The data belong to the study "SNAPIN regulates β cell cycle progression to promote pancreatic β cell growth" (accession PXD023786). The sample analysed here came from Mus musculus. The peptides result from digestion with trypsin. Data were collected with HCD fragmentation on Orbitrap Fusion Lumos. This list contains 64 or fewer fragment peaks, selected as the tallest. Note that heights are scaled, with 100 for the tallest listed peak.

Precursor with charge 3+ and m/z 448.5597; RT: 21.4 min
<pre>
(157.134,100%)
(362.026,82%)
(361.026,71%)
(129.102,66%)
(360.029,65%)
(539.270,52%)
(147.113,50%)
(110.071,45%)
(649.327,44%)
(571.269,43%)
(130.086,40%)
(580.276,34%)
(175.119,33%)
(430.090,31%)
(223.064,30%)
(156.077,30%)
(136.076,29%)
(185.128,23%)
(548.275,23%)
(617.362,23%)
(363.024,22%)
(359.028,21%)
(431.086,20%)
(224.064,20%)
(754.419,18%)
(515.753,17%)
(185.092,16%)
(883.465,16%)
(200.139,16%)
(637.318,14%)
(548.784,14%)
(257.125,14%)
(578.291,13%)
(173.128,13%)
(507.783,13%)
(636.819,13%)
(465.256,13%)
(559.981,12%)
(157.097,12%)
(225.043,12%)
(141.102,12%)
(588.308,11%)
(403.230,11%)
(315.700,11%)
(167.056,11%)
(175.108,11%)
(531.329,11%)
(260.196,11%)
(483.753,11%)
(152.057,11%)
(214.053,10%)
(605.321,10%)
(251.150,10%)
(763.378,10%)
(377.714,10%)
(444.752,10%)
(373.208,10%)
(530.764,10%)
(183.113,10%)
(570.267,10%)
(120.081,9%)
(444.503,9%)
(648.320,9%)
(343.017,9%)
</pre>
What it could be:
1) ALEM[Oxidation]EHTQQLK	high
Modified residues: oxidation on M4
Chemical formula: C56H94N16O20S
Monoisotopic mass: 1342.6551 Da
Precursor error: +1.6 ppm
Bonds covered: 8 of 10
Protein match: Dysbindin (Dtnbp1, Q91WZ8)
Position in protein: 181-191
Organism: Mus musculus
Order not shown by the fragments: T7-Q9
Assigned peaks:
147.113 → y1
260.196 → y2
617.362 → y5
754.419 → y6
377.714 → y6^2
883.465 → y7
515.753 → y8^2
580.276 → y9^2
636.819 → y10^2
185.128 → b2
129.102 → y1-H2O
130.086 → y1-NH3
483.753 → y8-CH4SO^2
548.275 → y9-CH4SO^2
571.269 → y9-H2O^2
157.134 → a2
110.071 → imm H
637.318 → y10^2 M+1